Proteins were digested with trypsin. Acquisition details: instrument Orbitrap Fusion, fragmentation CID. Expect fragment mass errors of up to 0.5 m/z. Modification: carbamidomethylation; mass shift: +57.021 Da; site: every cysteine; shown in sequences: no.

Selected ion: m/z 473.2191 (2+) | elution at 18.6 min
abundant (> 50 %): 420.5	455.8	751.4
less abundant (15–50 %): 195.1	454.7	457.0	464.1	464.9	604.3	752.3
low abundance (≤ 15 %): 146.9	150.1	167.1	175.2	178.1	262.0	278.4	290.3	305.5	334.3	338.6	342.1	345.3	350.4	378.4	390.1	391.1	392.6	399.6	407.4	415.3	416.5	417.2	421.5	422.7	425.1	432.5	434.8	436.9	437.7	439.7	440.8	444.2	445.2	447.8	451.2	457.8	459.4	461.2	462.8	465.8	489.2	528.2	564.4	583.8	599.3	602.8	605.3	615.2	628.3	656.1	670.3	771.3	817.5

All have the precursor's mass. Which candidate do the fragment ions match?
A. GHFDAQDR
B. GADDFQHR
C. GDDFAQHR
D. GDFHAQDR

A

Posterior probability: 99%
Peak assignments:
175.2 y1
290.3 y2
489.2 y4
604.3 y5
751.4 y6
195.1 b2
342.1 b3
528.2 b5
771.3 b7
167.1 a2
464.1 precursor-18^2+
605.3 y5 iso1
752.3 y6 iso1